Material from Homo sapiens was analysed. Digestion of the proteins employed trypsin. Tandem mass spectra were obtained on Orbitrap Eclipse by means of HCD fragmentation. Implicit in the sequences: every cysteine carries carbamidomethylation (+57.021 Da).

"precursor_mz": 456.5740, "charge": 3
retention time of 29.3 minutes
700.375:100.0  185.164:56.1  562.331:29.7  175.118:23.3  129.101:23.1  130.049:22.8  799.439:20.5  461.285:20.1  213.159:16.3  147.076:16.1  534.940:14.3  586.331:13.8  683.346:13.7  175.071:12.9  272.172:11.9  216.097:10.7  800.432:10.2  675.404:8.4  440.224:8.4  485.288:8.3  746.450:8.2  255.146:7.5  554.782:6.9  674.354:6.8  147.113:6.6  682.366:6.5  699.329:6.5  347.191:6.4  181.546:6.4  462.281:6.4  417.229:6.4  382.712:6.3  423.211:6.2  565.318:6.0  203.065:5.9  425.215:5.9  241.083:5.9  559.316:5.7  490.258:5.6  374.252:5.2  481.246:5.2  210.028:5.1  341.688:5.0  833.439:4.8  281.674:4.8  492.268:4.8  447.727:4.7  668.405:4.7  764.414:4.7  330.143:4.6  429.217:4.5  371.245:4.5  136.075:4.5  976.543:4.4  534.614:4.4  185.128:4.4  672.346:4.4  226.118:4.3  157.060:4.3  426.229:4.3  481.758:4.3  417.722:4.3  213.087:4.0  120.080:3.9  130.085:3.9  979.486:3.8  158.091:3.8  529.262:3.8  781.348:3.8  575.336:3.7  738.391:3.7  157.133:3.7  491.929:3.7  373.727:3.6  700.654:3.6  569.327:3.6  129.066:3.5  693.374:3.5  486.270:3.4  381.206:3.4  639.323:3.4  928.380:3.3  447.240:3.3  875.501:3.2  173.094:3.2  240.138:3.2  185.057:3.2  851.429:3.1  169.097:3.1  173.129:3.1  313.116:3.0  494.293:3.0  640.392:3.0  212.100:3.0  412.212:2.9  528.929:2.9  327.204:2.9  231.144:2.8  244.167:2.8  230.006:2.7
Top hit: SRHLAQASQELQ
Probability correct: 90%
Chemical formula: C56H94N20O20
Monoisotopic mass: 1366.6953 Da
Bonds covered: 9 of 11
Protein: Proprotein convertase subtilisin/kexin type 9 (PCSK9, Q8NBP7)
Position in protein: 681-692
Organism: Homo sapiens
Precursor neutral mass: 1366.700 Da
Fragment ions:
| m/z | ion |
|---|---|
| 130.049 | y1-NH3+ |
| 147.076 | y1+ |
| 554.782 | b10++ |
| 347.191 | b6++ |
| 417.229 | b8-H2O++ |
| 382.712 | b7++ |
| 565.318 | b5+ |
| 490.258 | b9++ |
| 481.246 | b9-H2O++ |
| 833.439 | b8-H2O+ |
| 764.414 | b7+ |
| 426.229 | b8++ |
| 417.722 | b8-NH3++ |
| 129.066 | y1-H2O+ |
| 693.374 | b6+ |
| 381.206 | b3+ |
| 494.293 | b4+ |
Likely co-fragmented peptide: DSQEEEKTEALTSAKR [z=4] - y1+ 175.118, b2+ 203.065, y3+ 374.252, y4+ 461.285, y5+ 562.331, y7+ 746.450, y8+ 875.501, y9+ 976.543